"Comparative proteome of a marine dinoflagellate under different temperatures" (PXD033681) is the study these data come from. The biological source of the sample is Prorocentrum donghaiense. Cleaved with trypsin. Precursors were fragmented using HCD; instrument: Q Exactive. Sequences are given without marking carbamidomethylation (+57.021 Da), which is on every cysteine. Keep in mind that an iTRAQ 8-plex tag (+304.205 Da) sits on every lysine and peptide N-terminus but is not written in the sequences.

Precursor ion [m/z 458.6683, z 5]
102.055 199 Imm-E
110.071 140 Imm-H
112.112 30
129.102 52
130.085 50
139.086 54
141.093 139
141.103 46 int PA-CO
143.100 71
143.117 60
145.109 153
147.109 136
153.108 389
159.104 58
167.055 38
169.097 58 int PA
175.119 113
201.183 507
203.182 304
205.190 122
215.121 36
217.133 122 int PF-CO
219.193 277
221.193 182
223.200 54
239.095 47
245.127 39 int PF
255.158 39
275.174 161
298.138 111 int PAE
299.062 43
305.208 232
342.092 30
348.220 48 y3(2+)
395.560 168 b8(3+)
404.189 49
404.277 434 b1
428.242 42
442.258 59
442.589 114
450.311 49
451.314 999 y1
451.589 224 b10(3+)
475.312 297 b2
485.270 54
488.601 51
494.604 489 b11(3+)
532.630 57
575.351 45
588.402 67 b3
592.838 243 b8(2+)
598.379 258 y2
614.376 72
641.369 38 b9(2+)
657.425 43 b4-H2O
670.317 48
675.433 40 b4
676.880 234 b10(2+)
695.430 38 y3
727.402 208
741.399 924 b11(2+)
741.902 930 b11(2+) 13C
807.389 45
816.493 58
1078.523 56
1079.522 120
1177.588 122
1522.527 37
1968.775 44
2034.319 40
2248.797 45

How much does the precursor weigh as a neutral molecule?
2288.305 Da, from (m/z − 1.00728) × 5.

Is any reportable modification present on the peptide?
No reportable modification.

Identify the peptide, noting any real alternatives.
VALSHTRDPAEIPFK, confident

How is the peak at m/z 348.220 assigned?
The identity of the m/z 348.220 peak is y3(2+): the last 3 residues (PFK), charge 2+.